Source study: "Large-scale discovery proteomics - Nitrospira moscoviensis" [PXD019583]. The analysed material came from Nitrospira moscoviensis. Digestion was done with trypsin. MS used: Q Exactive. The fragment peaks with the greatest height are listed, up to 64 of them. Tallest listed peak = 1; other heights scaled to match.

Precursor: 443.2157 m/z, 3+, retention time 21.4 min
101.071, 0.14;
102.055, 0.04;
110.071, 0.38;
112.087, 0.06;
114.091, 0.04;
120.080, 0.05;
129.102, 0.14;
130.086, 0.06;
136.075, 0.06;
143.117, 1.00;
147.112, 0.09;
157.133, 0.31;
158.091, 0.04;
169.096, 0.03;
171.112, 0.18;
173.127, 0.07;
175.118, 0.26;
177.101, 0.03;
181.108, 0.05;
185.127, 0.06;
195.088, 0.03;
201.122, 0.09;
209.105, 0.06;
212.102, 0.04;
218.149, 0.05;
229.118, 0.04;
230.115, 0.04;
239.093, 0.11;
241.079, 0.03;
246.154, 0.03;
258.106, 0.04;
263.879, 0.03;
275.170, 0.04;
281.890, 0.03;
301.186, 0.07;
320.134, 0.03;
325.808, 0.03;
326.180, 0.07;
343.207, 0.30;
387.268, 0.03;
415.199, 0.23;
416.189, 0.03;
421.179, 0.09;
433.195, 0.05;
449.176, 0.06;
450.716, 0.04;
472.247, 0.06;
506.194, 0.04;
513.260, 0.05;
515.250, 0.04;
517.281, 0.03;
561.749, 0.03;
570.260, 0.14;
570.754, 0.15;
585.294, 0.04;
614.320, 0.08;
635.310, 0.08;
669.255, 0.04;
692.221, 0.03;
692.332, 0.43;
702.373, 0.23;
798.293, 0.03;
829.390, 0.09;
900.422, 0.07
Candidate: GLQEAHGYEPAR
Confidence in the match: 0.99
Molecular formula: C57H86N18O19 | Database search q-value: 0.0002
Peak annotations:
| m/z | ion |
|---|---|
| 175.118 | y1 +R |
| 246.154 | y2 +A |
| 343.207 | y3 +P |
| 472.247 | y4 +E |
| 635.310 | y5 +Y |
| 692.332 | y6 +G |
| 829.390 | y7 +H |
| 415.199 | y7²⁺ |
| 900.422 | y8 +A |
| 450.716 | y8²⁺ |
| 171.112 | b2 +GL |
| 158.091 | y1-NH3 |
| 326.180 | y3-NH3 |
| 570.260 | y10-H2O²⁺ |
| 570.754 | y10-NH3²⁺ |
| 143.117 | a2 |
| 169.096 | internal-PA |
| 195.088 | internal-HG |
| 258.106 | internal-QE |
| 101.071 | Imm-Q |
| 102.055 | Imm-E |
| 110.071 | Imm-H |
| 112.087 | Imm-R-NH3 |
| 136.075 | Imm-Y |